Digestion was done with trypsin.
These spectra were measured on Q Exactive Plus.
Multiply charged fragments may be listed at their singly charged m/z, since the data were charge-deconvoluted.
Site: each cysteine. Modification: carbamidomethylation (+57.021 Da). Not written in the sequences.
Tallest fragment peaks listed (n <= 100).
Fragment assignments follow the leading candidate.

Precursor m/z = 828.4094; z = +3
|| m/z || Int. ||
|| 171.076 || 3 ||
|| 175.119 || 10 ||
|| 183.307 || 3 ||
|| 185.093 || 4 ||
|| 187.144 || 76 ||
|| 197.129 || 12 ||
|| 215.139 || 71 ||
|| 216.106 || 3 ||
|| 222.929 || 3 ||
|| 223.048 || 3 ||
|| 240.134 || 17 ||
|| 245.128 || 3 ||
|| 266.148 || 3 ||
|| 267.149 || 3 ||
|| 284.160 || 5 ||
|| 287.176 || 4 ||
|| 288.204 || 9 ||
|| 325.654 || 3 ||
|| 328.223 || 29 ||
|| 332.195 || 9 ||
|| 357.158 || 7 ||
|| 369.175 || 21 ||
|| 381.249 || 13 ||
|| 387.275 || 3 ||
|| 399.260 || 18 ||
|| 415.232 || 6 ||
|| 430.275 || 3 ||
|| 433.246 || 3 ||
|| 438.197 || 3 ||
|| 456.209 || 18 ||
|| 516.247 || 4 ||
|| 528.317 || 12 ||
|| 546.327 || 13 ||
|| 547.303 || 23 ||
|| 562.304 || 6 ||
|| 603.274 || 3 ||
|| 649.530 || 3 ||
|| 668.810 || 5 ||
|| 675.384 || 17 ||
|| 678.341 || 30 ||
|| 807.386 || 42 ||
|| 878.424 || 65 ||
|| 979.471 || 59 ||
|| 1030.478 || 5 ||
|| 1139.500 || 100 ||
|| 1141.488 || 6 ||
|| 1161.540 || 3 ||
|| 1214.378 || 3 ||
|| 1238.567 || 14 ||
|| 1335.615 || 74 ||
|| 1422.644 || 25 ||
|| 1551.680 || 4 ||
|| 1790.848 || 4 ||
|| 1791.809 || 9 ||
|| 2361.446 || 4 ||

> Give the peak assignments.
{"y9": 1139.500, "a2": 187.144, "y11": 1335.615, "b2": 215.139, "y7": 878.424, "y8": 979.471, "y6": 807.386, "y5": 678.341, "b3": 328.223, "y12": 1422.644, "y4": 547.303, "internal PAAE": 369.175, "b4": 399.260, "internal PAAES": 456.209, "b6-H2O": 675.384, "internal PAA": 240.134, "y10": 1238.567, "b5": 546.327, "b4-H2O": 381.249, "b5-H2O": 528.317, "b2-H2O": 197.129, "y1": 175.119, "internal LAF": 332.195, "y2": 288.204, "internal PVC": 357.158, "internal SPV": 284.160, "internal SP": 185.093, "y13": 1551.680, "internal FP": 245.128, "y3": 387.275, "internal SPV-H2O": 266.148}

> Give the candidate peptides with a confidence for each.
* TILAFFPAAESPVCTAEMCVIR	99%

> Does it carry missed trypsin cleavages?
No missed cleavages.

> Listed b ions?
b2, b3, b4 and b5.

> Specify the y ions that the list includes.
y1, y2, y3, y4, y5, y6, y7, y8, y9, y10, y11, y12 and y13.

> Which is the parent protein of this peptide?
Alkyl hydroperoxide reductase (NVIE_013750, A0A060HG58), residues 47 to 68.